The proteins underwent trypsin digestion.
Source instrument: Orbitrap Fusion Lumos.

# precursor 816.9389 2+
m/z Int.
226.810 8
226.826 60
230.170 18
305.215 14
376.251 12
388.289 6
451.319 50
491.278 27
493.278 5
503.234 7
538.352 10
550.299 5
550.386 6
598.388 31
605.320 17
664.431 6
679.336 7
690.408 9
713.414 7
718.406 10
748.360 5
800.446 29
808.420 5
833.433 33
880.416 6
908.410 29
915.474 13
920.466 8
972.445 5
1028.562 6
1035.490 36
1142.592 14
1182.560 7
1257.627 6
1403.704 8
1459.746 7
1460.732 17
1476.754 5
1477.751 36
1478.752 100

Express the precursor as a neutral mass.
Subtract 1.00728 from the m/z and multiply the result by 2: 1631.863 Da.

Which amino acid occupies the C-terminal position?
Lysine (K)

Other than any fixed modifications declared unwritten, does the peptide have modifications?
Yes, record a TMTpro tag on the N-terminus and a TMTpro tag on K9.

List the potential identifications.
- [TMTpro]-ADNLDSDFK[TMTpro] (prob. 99%)

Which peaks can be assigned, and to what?
tag ion 305.215; b1 376.251; y1 451.319; b2 491.278; y2 598.388; b3 605.320; a4 690.408; y3 713.414; b4 718.406; y4 800.446; p-NH3++ 808.420; b5 833.433; y5 915.474; b6 920.466; y6 1028.562; b7 1035.490; y7 1142.592; b8 1182.560; y8 1257.627

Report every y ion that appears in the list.
y1, y2, y3, y4, y5, y6, y7 and y8.